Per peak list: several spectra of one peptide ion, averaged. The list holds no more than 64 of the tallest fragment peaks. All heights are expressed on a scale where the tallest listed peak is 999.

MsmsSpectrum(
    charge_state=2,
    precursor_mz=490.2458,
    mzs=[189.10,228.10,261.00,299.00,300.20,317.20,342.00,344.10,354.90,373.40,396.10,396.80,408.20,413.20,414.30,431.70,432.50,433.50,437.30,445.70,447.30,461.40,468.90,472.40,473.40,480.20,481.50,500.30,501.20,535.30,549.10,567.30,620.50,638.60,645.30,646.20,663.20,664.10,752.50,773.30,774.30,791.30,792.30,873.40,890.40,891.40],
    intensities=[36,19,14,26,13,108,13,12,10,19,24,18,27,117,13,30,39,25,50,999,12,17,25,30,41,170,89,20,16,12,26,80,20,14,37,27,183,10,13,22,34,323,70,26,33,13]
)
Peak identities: y2 = 189.10, y3 = 317.20, b4-NH3 = 396.10, b4 = 413.20, b4 isotope = 414.30, y4 = 480.20, precursor-H2O++ = 481.50, y5 = 567.30, b6-H2O = 645.30, b6 = 663.20, b6 isotope = 664.10, b7-H2O = 773.30, b7-NH3 = 774.30, b7 = 791.30, b7 isotope = 792.30, b8-NH3 = 873.40, b8 = 890.40, b8 isotope = 891.40
Ranked matches: {"VQNASYQVA": 0.99}
Formula: C42H66N12O15 | Monoisotopic mass: 978.4771 Da | Intensity explained: 47% | Bonds covered: 5 of 8

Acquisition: Sample from Escherichia coli. The data were collected using CID fragmentation. MS2 resolution: low (0.5 m/z tolerance).